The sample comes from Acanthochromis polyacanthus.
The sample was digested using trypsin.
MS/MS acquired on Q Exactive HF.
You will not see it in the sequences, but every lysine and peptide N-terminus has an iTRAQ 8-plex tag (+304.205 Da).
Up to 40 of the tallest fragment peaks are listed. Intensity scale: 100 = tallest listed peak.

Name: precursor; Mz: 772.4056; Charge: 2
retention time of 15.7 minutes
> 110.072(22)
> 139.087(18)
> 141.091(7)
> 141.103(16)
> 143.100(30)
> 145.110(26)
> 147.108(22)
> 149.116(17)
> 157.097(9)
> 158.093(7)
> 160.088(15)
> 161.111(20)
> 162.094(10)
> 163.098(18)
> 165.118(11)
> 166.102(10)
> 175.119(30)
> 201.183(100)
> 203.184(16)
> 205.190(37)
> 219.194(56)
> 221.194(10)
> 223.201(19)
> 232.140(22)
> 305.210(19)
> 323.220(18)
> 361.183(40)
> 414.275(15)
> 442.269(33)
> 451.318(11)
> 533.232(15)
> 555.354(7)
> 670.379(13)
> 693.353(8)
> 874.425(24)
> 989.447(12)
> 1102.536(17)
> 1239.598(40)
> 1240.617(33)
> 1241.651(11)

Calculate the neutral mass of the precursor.
1542.797 Da, i.e. (m/z − 1.00728) × 2.

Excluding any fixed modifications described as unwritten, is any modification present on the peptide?
No, none.

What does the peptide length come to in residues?
It contains 11 residues.

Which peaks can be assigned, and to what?
175.119 y1, 232.140 y2, 361.183 y3, 533.232 y5, 874.425 y8, 989.447 y9, 1102.536 y10, 442.269 b1, 555.354 b2, 670.379 b3, 158.093 y1-NH3, 414.275 a1, 110.072 H immonium, 305.210 cleaved tag

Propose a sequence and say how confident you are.
1) HIDLVEGDEGR, near certain, 99%

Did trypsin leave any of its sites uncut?
No.

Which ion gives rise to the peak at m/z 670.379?
The ion observed at m/z 670.379 is b3. It represents the first 3 residues (HID), charge 1+.